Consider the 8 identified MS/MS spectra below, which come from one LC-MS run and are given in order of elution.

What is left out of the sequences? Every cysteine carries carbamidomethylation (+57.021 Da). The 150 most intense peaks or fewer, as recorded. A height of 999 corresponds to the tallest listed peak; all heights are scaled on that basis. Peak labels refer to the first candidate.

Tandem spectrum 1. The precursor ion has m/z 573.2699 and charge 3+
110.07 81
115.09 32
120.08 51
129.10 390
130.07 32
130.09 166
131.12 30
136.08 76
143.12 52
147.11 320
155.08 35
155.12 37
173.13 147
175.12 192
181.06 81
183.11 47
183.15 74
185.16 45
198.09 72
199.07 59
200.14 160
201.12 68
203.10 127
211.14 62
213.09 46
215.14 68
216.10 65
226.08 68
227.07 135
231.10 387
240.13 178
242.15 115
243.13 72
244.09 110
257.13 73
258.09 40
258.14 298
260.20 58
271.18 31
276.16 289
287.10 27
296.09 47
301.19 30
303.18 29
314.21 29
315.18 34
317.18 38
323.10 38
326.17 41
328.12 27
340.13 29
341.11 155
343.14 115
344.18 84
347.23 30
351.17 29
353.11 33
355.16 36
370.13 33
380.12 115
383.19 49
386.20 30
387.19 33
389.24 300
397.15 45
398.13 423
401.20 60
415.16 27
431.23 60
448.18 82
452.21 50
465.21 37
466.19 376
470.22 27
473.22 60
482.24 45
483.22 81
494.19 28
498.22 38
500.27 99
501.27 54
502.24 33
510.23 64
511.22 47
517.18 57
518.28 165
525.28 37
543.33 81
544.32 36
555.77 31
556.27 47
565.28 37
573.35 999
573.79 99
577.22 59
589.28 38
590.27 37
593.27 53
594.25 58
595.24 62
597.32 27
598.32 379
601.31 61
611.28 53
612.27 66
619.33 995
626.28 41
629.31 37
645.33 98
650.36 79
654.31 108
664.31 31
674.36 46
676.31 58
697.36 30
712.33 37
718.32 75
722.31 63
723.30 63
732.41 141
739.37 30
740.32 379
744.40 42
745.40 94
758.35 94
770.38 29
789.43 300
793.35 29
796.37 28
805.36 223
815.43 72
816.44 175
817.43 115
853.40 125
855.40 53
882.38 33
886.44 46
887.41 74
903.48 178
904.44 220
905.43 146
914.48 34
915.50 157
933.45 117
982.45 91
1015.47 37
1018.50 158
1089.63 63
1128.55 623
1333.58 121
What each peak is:
147.11 → y1
502.24 → y4
589.28 → y5
718.32 → y6
258.14 → b2
387.19 → b3
500.27 → b4
629.31 → b5
758.35 → b6
887.41 → b7
129.10 → y1-H2O
130.09 → y1-NH3
200.14 → y2-H2O
201.12 → y2-NH3
301.19 → y3-CH4SO
525.28 → y5-CH4SO
722.31 → y12-NH3++
240.13 → b2-H2O
556.27 → b9-H2O++
601.31 → a5
110.07 → imm H
501.27 → b4 iso1
Ranking: {"KEEIEEEIESHM(ox)AK": "fairly confident"}
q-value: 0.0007
Another precursor seems to contribute: QDNGITEIEK (2+, m/z 573.79): b2 244.09, y2 276.16, y3 389.24, b4 415.16, y4 518.28, y5 619.33, y6 732.41, y7 789.43, y8 903.48, y9 1018.50

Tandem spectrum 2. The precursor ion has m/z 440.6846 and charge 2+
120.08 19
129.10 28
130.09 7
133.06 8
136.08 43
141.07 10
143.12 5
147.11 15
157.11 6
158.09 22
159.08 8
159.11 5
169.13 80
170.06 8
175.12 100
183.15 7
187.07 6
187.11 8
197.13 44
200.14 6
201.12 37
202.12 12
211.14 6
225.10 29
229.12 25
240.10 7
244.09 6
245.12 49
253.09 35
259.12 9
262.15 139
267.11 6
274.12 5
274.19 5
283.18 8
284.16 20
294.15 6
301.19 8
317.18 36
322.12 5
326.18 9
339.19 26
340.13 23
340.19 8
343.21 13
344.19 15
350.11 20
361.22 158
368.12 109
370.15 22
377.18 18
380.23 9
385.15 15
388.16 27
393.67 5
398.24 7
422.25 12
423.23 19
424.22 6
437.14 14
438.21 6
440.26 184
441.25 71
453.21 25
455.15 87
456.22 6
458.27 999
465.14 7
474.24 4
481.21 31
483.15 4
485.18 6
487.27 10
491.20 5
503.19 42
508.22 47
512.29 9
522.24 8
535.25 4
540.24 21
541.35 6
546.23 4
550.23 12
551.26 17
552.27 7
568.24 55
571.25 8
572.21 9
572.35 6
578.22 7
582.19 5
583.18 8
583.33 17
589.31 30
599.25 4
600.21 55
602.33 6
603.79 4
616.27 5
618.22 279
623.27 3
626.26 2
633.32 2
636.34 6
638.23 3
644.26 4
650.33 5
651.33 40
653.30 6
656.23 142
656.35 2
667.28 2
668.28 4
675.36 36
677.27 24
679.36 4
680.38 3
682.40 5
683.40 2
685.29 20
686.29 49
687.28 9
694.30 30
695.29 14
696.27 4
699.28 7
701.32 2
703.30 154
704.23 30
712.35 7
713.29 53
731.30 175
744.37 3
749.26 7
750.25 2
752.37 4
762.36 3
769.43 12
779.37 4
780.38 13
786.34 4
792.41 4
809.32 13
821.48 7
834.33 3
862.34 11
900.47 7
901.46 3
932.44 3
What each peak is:
175.12 → y1
262.15 → y2
377.18 → y3
508.22 → y4
694.30 → y5
809.32 → y6
187.07 → b2
157.11 → y1-H2O
158.09 → y1-NH3
245.12 → y2-NH3
677.27 → y5-NH3
159.08 → a2
Ranking: {"ADWMDSR": "fairly confident"}
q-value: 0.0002
Another precursor seems to contribute: YSHDDLMPVSR (3+, m/z 440.54): y3 361.22, b3 388.16, y4 458.27, b4 503.19, y5 589.31, b5 618.22, b6 731.30, b7 862.34

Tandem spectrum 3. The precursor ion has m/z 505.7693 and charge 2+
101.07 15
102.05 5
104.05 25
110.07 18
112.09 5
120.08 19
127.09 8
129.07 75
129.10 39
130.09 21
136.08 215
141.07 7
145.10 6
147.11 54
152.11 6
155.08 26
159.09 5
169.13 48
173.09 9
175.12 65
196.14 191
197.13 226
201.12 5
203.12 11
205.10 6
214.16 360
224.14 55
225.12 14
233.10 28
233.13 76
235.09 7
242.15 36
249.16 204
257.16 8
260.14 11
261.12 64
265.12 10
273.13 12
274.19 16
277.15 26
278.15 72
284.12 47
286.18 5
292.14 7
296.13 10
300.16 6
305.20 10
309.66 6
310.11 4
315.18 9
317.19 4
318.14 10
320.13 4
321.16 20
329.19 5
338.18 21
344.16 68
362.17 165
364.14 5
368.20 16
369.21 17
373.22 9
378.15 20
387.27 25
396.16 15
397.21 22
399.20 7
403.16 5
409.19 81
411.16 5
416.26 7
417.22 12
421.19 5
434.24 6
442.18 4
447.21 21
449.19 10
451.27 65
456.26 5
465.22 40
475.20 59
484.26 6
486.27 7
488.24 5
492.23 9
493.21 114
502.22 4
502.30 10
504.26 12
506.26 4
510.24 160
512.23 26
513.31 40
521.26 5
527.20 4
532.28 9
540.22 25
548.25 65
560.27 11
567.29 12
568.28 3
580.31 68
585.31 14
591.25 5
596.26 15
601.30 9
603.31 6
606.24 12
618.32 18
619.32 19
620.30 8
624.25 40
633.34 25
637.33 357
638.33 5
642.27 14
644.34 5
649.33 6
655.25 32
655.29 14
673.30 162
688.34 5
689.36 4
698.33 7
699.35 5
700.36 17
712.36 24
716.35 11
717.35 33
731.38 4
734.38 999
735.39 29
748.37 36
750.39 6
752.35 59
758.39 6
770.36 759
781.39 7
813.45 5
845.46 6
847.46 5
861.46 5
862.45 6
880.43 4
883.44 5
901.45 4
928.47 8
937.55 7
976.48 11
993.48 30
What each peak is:
175.12 → y1
338.18 → y2
451.27 → y3
580.31 → y4
637.33 → y5
734.38 → y6
847.46 → y7
277.15 → b2
560.27 → b5
321.16 → y2-NH3
434.24 → y3-NH3
619.32 → y5-H2O
620.30 → y5-NH3
717.35 → y6-NH3
249.16 → a2
532.28 → a5
284.12 → internal-PGE
300.16 → internal-GEI
397.21 → internal-LPGE
102.05 → imm E
112.09 → imm R-NH3
136.08 → imm Y
638.33 → y5 iso1
735.39 → y6 iso1
Ranking: {"YLPGEIYR": "confident"}
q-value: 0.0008
Another precursor seems to contribute: QIPYTMMK (2+, m/z 506.25): y1 147.11, b2 242.15, y2 278.15, y3 409.19, y4 510.24, b5 603.31, y5 673.30, y6 770.36, y7 883.44

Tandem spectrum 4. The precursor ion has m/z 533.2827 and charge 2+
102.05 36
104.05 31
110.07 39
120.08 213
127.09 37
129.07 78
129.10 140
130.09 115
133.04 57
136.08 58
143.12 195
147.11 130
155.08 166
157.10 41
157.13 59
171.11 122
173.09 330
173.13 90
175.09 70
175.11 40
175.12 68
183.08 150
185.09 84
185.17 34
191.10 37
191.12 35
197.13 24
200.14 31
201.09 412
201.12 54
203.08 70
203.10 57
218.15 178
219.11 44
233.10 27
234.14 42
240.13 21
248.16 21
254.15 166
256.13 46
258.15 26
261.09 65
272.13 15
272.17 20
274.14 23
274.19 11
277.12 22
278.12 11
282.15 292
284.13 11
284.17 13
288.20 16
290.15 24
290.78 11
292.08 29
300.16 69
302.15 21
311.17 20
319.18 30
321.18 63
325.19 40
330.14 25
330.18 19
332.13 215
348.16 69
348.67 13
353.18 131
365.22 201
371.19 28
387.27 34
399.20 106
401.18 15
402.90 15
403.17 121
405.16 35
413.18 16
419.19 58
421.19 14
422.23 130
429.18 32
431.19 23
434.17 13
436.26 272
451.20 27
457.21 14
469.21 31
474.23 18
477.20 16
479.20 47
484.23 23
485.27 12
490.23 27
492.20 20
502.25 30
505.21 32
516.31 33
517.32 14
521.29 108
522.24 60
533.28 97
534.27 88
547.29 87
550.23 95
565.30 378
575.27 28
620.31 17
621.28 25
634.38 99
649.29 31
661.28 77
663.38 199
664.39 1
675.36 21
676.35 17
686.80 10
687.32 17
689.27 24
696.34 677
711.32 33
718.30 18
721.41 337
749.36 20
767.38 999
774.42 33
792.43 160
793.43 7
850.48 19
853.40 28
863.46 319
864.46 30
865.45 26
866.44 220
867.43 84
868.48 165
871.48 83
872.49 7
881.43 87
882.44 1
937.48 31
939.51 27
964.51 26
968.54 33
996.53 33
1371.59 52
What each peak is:
175.12 → y1
274.19 → y2
387.27 → y3
516.31 → y4
663.38 → y5
792.43 → y6
863.46 → y7
964.51 → y8
203.10 → b2
274.14 → b3
774.42 → y6-H2O
185.09 → b2-H2O
256.13 → b3-H2O
661.28 → b6-H2O
175.11 → a2
533.28 → prec++
120.08 → imm F
664.39 → y5 iso1
793.43 → y6 iso1
864.46 → y7 iso1
Ranking: {"TTAEFEIVR": "fairly confident"}
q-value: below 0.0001
Another precursor seems to contribute: EAVAMEAFAK (2+, m/z 533.77): y1 147.11, b2 201.09, y2 218.15, b3 300.16, y3 365.22, b4 371.19, y4 436.26, y5 565.30, y6 696.34, y7 767.38, y8 866.44

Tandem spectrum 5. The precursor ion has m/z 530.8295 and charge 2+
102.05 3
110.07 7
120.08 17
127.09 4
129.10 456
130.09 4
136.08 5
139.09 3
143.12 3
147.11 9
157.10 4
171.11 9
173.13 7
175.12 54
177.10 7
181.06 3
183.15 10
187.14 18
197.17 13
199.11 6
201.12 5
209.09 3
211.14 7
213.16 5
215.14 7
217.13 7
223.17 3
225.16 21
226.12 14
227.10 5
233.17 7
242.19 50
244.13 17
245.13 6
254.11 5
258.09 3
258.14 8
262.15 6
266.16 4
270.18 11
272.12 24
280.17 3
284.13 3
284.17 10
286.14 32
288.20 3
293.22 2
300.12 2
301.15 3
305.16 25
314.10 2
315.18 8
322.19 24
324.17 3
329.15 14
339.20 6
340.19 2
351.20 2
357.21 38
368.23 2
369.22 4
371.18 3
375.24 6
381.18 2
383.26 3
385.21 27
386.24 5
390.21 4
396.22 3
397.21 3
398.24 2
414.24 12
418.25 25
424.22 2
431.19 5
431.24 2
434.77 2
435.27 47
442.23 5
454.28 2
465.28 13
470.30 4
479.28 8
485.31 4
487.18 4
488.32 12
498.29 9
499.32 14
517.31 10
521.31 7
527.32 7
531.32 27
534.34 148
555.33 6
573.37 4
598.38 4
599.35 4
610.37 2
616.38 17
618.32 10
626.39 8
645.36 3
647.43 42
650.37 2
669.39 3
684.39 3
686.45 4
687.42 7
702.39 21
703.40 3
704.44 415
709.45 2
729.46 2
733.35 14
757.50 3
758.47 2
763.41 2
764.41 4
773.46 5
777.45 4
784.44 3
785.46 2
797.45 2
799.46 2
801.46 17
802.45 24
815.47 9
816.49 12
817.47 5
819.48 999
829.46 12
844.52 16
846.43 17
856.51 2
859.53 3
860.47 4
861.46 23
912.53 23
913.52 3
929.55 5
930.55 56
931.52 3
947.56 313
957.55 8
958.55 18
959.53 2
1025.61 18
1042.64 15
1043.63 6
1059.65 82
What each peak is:
175.12 → y1
322.19 → y2
435.27 → y3
534.34 → y4
647.43 → y5
704.44 → y6
819.48 → y7
947.56 → y8
242.19 → b2
357.21 → b3
414.24 → b4
527.32 → b5
626.39 → b6
305.16 → y2-NH3
418.25 → y3-NH3
517.31 → y4-NH3
687.42 → y6-NH3
801.46 → y7-H2O
802.45 → y7-NH3
930.55 → y8-NH3
465.28 → y8-H2O++
225.16 → b2-NH3
339.20 → b3-H2O
340.19 → b3-NH3
396.22 → b4-H2O
397.21 → b4-NH3
199.11 → b4-NH3++
434.77 → b8-H2O++
386.24 → a4
143.12 → internal-GI-CO
171.11 → internal-GI
213.16 → internal-IV
244.13 → internal-KD
270.18 → internal-GIV
286.14 → internal-DGI
301.15 → internal-KDG
385.21 → internal-DGIV
120.08 → imm F
Ranking: {"LKDGIVLFR": "confident"}
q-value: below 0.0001
Another precursor seems to contribute: FPLFTAVHK (2+, m/z 530.30): y1 147.11, b2 245.13, y2 284.17, y4 454.28, y5 555.33, y6 702.39, y8 912.53

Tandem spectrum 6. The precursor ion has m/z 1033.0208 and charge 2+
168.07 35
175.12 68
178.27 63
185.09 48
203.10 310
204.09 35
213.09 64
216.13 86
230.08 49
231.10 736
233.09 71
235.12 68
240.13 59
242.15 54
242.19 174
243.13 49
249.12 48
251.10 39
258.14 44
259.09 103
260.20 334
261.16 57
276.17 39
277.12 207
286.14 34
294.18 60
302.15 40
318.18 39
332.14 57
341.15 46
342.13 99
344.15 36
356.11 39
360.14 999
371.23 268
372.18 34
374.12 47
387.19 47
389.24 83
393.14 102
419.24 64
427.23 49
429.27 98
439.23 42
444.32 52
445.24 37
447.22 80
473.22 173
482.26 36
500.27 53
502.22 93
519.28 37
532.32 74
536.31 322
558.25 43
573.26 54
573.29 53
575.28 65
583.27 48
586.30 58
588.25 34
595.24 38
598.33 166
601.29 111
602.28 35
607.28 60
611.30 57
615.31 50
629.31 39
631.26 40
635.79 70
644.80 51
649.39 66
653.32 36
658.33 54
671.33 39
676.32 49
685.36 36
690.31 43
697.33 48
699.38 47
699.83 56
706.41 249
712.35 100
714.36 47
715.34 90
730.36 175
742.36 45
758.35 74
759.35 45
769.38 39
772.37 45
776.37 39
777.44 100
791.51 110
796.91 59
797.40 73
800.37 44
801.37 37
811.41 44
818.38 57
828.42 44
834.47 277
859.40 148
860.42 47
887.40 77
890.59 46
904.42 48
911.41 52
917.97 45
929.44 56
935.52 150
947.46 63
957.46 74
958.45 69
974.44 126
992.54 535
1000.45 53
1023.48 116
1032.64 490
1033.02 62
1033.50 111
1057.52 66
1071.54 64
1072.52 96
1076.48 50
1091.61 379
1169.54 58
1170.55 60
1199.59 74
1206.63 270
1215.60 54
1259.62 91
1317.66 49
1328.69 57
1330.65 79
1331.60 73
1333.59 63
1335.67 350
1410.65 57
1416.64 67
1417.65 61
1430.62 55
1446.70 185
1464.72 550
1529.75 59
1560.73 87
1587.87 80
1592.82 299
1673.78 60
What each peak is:
260.20 → y2
389.24 → y3
536.31 → y4
649.39 → y5
706.41 → y6
777.44 → y7
834.47 → y8
935.52 → y9
992.54 → y10
1091.61 → y11
1206.63 → y12
1335.67 → y13
1464.72 → y14
1592.82 → y15
796.91 → y15++
917.97 → y17++
231.10 → b2
360.14 → b3
473.22 → b4
730.36 → b6
859.40 → b7
974.44 → b8
644.80 → b12++
1416.64 → b14
1529.75 → b15
242.19 → y2-H2O
371.23 → y3-H2O
519.28 → y4-NH3
1317.66 → y13-H2O
1446.70 → y14-H2O
213.09 → b2-H2O
342.13 → b3-H2O
712.35 → b6-H2O
607.28 → b11-H2O++
635.79 → b12-H2O++
699.83 → b14-H2O++
203.10 → a2
332.14 → a3
1033.02 → prec++
240.13 → internal-KE-H2O
242.15 → internal-AGL
243.13 → internal-EL
249.12 → internal-FE-CO
258.14 → internal-KE
259.09 → internal-EE
261.16 → internal-LF
277.12 → internal-FE
318.18 → internal-GLF
356.11 → internal-EED-H2O
372.18 → internal-EEL
374.12 → internal-EED
387.19 → internal-KEE
447.22 → internal-GLFE
500.27 → internal-EELK
502.22 → internal-KEED
Ranking: {"TEELKEEDVGTGAGLFEIK": "confident"}
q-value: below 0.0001

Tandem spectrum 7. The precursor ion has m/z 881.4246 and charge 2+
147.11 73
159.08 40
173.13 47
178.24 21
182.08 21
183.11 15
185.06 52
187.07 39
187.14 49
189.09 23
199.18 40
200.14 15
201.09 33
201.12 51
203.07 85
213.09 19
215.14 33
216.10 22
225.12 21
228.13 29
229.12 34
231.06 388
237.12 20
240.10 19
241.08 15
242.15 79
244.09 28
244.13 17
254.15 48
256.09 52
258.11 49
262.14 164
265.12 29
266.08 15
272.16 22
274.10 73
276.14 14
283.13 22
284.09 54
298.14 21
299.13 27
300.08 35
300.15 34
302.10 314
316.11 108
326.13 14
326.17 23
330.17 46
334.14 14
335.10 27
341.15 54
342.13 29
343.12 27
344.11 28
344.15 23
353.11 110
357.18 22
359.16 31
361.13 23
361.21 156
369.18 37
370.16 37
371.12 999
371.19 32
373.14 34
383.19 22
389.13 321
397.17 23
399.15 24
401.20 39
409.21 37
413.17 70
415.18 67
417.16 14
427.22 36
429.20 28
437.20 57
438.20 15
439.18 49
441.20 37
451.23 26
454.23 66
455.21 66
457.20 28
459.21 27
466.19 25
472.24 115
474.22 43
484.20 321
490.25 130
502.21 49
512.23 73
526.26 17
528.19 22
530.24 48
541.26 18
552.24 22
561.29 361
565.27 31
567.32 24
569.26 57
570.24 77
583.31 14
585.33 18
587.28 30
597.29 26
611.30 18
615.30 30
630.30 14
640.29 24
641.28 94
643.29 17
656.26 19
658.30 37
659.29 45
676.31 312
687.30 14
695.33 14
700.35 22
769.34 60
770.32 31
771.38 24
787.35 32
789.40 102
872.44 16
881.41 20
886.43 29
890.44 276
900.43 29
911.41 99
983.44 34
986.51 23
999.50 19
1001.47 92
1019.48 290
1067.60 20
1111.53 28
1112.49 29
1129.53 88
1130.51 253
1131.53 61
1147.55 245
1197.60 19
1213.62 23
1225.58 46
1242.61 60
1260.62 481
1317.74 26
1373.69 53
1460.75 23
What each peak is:
147.11 → y1
262.14 → y2
361.21 → y3
490.25 → y4
561.29 → y5
676.31 → y6
789.40 → y7
890.44 → y8
1019.48 → y9
1147.55 → y10
1260.62 → y11
1460.75 → y13
231.06 → b2
302.10 → b3
389.13 → b4
502.21 → b5
615.30 → b6
244.13 → y2-H2O
472.24 → y4-H2O
658.30 → y6-H2O
659.29 → y6-NH3
872.44 → y8-H2O
1001.47 → y9-H2O
1129.53 → y10-H2O
1130.51 → y10-NH3
565.27 → y10-H2O++
1242.61 → y11-H2O
284.09 → b3-H2O
371.12 → b4-H2O
484.20 → b5-H2O
597.29 → b6-H2O
203.07 → a2
274.10 → a3
361.13 → a4
474.22 → a5
159.08 → internal-AS
173.13 → internal-SI-CO
183.11 → internal-SI-H2O
187.07 → internal-DA
187.14 → internal-TI-CO
201.09 → internal-AE
201.12 → internal-SI
215.14 → internal-TI
229.12 → internal-ID
240.10 → internal-QE-H2O
242.15 → internal-IQ
254.15 → internal-ASI-H2O
258.11 → internal-QE
272.16 → internal-ASI
300.15 → internal-IDA
316.11 → internal-DAE
326.13 → internal-EVD-H2O
330.17 → internal-TID
341.15 → internal-QET-H2O
344.15 → internal-EVD
359.16 → internal-QET
371.19 → internal-IQE
401.20 → internal-TIDA
415.18 → internal-DAEV
429.20 → internal-IDAE
459.21 → internal-ETID
Ranking: {"DDASIIQETIDAEVDK": "confident"}
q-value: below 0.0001

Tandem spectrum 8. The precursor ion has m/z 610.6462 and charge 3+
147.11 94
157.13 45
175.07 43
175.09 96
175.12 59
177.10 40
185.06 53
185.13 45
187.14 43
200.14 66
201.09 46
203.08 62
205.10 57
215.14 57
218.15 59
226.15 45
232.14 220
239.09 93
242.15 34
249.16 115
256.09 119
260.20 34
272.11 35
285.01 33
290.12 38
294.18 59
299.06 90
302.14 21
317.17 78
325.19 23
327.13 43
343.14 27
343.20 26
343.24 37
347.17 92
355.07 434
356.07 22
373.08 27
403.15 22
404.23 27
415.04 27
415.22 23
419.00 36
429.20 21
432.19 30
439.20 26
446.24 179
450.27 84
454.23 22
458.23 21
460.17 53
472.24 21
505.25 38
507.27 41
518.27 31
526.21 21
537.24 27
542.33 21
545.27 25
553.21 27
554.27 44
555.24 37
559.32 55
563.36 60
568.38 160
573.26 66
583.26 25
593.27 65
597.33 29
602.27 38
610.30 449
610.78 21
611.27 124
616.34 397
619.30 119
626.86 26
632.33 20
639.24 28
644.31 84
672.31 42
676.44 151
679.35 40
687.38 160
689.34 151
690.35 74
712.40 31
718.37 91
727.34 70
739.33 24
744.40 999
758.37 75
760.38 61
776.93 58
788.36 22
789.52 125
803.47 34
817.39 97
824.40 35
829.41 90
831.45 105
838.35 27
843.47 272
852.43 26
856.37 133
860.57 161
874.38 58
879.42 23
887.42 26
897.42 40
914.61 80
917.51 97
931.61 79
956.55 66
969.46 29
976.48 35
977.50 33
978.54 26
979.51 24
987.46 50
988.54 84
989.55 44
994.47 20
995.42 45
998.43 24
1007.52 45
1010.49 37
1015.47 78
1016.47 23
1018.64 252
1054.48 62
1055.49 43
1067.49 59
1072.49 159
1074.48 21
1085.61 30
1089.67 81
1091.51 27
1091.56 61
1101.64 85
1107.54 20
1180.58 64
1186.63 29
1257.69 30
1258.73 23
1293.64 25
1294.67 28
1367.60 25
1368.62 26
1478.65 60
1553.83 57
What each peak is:
175.12 → y1
232.14 → y2
347.17 → y3
446.24 → y4
559.32 → y5
616.34 → y6
687.38 → y7
744.40 → y8
843.47 → y9
956.55 → y10
1085.61 → y11
1186.63 → y12
1257.69 → y13
403.15 → b4
460.17 → b5
573.26 → b6
874.38 → b9
987.46 → b10
185.06 → b2-H2O
256.09 → b3-H2O
555.24 → b6-H2O
856.37 → b9-H2O
969.46 → b10-H2O
175.07 → a2
242.15 → internal-GIA
302.14 → internal-ATE
343.20 → internal-GIAT
415.22 → internal-IATE
Ranking: {"DSAEGIATELVGAGLVDGR": "confident"}
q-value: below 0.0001

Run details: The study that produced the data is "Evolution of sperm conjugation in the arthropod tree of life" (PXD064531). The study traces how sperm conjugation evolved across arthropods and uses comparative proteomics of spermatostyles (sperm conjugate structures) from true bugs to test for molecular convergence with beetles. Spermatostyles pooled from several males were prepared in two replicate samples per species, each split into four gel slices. Protease used: trypsin. Tandem mass spectra were obtained on Orbitrap Fusion Lumos.